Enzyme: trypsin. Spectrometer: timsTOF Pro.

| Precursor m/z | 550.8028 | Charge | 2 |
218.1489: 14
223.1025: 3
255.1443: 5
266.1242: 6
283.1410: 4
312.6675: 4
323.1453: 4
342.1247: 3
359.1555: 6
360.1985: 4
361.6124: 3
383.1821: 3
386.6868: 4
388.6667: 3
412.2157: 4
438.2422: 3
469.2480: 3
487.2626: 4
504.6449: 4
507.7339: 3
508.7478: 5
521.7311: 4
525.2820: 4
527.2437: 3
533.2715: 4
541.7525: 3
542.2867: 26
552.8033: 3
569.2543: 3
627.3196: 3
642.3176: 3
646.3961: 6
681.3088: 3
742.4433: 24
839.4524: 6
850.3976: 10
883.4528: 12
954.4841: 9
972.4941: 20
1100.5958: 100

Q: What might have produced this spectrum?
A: KDDPAKVEAK
Reliability: very strong
Alternative assignments: n/a

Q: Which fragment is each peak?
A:
1100.5958  precursor
542.2867  precursor-NH3(2+)
742.4433  y7
972.4941  y9
218.1489  y2
883.4528  b8
954.4841  b9
359.1555  b3
839.4524  y8-H2O
412.2157  internal-DPAK
342.1247  b3-NH3
527.2437  b5

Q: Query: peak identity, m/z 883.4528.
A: m/z 883.4528 is due to b8, that is, the first 8 residues (KDDPAKVE), charge 1+.

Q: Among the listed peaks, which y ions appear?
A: y2, y7 and y9.

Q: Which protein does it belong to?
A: Methyltransferase (CCNA_02339, A0A0H3C9K3), residues 28 to 37.